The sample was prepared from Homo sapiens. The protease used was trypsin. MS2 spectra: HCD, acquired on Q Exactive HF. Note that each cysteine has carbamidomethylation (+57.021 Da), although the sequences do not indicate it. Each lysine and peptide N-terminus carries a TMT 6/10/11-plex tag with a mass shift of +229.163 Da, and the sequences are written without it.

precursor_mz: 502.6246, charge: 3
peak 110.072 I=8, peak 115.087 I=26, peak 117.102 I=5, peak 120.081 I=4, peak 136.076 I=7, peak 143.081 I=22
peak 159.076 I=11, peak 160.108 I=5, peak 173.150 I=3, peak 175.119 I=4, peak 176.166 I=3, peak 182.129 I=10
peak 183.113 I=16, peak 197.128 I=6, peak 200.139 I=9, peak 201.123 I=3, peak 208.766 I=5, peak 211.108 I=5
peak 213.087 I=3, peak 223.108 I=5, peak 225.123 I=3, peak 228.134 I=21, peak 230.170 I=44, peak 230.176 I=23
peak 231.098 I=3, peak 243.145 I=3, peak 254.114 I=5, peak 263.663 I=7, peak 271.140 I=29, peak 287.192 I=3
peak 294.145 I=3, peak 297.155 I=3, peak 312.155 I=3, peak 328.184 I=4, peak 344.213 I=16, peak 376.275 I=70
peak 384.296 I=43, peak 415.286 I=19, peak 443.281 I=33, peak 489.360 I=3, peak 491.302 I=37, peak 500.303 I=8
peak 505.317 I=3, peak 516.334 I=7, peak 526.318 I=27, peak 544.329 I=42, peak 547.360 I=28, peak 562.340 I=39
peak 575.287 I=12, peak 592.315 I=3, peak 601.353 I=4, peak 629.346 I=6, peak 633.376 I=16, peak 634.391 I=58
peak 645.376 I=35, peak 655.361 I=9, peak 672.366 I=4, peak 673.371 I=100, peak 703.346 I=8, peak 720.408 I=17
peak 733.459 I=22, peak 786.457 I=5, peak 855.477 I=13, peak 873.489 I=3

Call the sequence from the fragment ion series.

Precursor neutral mass is 1504.852 Da (m/z 502.6246, charge state 3+).

The y series is read from the C-terminus and starts from water plus a proton (19.018):
y1 376.275: +357.257 = K(+229.16)
y2 491.302: +115.027 = D
y3 562.340: +71.038 = A
y4 633.376: +71.036 = A
y5 720.408: +87.032 = S
MH+ exceeds the last y ion by 785.45, corresponding to a gap (residues unknown)

For the b series, read from the N-terminus and start from a proton (1.007):
b1 287.192: +286.185 = G with the terminal +229.16
b2 344.213: +57.021 = G
b3 443.281: +99.068 = V
b4 544.329: +101.048 = T
b5 673.371: +129.042 = E
b6 786.457: +113.086 = L/I
b7 873.489: +87.032 = S

The peptide comes out as GGVTEISAADK, calculated mass 1504.850 Da. The steps do not tell L from I, so the letters chosen there are not shown by the ladders.

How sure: near certain, 99%
Annotated peaks: y1 +K (376.275); y2 +D (491.302); y3 +A (562.340); y4 +A (633.376); y5 +S (720.408); b1 +G (287.192); b2 +G (344.213); b3 +V (443.281); b4 +T (544.329); b5 +E (673.371); b6 +I (786.457); b7 +S (873.489); b4-H2O (526.318); b5-H2O (655.361); b7-H2O (855.477); a3 (415.286); a4 (516.334); a5 (645.376); int AA-CO (115.087); int AA (143.081); int SA (159.076); int VT-H2O (183.113); int VT (201.123); int TE-H2O (213.087); int TE (231.098); cleaved tag (230.170)